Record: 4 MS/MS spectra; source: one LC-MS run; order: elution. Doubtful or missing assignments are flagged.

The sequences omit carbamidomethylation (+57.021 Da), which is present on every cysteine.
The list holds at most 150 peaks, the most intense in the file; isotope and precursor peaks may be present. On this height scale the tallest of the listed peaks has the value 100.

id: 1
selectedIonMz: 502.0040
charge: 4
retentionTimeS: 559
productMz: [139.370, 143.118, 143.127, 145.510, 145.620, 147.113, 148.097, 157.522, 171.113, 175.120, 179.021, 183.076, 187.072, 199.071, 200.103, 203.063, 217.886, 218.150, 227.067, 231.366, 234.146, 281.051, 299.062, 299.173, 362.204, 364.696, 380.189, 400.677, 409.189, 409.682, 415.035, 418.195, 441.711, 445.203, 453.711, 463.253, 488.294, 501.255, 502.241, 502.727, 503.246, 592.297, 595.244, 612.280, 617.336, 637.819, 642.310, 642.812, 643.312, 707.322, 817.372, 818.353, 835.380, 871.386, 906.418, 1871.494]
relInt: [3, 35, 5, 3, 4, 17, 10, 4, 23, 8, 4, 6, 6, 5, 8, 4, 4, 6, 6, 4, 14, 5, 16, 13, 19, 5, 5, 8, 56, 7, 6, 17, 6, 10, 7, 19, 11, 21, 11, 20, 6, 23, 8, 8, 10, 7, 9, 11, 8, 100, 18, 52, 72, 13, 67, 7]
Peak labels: none made
Plausible peptides: no confident match

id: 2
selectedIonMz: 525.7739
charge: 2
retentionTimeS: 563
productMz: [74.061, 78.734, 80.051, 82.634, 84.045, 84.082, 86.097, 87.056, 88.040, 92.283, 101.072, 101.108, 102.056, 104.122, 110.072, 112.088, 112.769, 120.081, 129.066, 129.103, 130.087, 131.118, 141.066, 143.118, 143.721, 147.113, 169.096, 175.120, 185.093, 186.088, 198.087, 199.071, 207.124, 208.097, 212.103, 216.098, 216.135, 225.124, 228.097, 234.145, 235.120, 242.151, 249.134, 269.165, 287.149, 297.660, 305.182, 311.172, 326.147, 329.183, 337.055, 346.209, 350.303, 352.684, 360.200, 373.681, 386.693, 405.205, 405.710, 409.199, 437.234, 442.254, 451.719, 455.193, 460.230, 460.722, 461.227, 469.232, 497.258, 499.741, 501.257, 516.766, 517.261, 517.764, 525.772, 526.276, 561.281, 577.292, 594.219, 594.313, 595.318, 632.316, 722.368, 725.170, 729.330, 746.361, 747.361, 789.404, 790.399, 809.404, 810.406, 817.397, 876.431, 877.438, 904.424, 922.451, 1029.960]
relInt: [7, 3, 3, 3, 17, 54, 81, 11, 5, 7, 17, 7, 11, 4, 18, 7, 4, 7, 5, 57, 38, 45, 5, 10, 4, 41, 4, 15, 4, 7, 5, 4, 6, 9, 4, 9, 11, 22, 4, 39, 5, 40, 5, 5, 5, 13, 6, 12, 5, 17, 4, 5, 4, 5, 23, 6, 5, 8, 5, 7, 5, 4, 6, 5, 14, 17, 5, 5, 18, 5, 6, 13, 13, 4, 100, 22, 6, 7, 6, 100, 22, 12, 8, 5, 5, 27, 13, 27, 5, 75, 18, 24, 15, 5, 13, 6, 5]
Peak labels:
| m/z | ion |
|---|---|
| 175.12 | y1 |
| 360.20 | y4 |
| 497.26 | y5 |
| 249.13 | y5 2+ |
| 594.31 | y6 |
| 297.66 | y6 2+ |
| 722.37 | y7 |
| 809.40 | y8 |
| 405.21 | y8 2+ |
| 469.23 | y9 2+ |
| 242.15 | b2 |
| 329.18 | b3 |
| 876.43 | b9 |
| 577.29 | y6-NH3 |
| 460.23 | y9-H2O 2+ |
| 460.72 | y9-NH3 2+ |
| 225.12 | b2-NH3 |
| 311.17 | b3-H2O |
| 516.77 | p-H2O 2+ |
| 517.26 | p-NH3 2+ |
| 129.07 | int. GA |
| 186.09 | int. GAG |
| 198.09 | int. QS-H2O |
| 207.12 | int. PH-CO |
| 216.10 | int. QS |
| 235.12 | int. PH |
| 84.05 | immonium Q-NH3 |
| 86.10 | immonium L/I |
| 101.07 | immonium Q |
| 110.07 | immonium H |
| 112.09 | immonium R-NH3 |
| 405.71 | y8 2+ M+1 |
| 461.23 | y9-NH3 2+ M+1 |
| 517.76 | p-NH3 2+ M+1 |
| 595.32 | y6 M+1 |
| 810.41 | y8 M+1 |
| 877.44 | b9 M+1 |
Plausible peptides: {"LQSQPHGAGR": 0.95}

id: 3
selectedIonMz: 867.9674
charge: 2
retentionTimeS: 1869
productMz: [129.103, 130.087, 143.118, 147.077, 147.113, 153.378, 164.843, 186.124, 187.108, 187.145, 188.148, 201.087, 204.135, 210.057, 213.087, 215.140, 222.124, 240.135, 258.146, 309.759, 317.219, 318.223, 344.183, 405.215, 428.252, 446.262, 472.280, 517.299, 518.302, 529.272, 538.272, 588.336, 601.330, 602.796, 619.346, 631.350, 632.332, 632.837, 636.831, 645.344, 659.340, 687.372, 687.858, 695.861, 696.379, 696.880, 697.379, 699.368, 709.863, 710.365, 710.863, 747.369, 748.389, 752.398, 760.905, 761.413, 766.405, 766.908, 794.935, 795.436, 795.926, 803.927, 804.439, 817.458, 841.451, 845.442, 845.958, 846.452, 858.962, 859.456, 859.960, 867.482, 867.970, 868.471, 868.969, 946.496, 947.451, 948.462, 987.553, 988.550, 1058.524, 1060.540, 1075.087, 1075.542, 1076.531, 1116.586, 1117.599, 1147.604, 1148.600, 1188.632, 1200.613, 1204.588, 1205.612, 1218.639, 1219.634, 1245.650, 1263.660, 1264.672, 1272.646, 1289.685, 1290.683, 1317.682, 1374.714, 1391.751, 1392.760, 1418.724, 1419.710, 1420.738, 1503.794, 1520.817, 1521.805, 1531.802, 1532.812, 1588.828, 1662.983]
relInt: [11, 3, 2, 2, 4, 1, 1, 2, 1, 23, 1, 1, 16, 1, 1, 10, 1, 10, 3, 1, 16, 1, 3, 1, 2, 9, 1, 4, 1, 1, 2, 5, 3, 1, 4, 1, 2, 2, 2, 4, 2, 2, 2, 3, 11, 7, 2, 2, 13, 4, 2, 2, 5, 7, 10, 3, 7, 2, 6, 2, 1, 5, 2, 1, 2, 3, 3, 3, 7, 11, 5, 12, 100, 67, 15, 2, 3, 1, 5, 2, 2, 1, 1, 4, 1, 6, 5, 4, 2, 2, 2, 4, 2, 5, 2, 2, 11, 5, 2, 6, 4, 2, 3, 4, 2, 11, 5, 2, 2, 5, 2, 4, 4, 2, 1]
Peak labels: none made
Plausible peptides: not identified

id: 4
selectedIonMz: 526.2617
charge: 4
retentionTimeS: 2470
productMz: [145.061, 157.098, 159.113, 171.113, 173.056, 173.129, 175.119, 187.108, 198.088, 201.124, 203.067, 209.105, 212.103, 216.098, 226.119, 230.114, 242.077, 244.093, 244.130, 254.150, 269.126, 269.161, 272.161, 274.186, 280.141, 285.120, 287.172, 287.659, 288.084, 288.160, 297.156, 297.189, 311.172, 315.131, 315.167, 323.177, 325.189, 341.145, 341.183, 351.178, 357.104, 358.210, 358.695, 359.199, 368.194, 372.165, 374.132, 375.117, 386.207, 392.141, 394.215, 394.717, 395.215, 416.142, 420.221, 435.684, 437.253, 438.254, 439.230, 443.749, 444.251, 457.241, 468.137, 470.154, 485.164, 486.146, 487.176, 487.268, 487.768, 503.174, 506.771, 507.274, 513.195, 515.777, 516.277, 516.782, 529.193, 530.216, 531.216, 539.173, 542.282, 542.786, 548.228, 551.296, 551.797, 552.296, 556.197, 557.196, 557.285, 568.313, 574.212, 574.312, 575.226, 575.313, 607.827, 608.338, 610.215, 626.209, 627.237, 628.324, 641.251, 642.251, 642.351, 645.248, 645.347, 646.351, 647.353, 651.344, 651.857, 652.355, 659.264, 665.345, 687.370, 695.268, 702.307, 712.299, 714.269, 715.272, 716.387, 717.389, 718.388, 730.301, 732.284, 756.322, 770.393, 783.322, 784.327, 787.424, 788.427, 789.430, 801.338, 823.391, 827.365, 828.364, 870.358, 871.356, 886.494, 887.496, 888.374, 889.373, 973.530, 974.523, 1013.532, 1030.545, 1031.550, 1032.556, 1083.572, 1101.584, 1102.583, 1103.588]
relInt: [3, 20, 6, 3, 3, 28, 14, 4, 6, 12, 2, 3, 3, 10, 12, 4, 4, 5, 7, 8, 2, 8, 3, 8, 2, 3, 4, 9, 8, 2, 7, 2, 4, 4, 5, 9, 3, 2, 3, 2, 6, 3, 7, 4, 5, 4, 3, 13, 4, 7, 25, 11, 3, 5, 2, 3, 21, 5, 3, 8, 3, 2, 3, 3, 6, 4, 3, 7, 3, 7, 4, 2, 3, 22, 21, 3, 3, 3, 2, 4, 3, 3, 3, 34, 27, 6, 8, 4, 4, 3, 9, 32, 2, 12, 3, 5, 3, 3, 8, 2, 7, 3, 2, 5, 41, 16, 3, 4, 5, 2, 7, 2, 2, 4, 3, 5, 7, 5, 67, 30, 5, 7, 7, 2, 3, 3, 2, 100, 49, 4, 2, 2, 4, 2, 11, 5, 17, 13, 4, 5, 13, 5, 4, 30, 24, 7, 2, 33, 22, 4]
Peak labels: none made
Plausible peptides: not identified

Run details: Source species: Fusarium graminearum. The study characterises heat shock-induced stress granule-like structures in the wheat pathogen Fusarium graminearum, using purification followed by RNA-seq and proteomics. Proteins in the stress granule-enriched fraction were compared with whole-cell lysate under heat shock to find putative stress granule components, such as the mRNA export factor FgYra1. Recorded for this sample: extract: stress granule-enriched fraction. Proteolysis: trypsin. Instrument used: Q Exactive.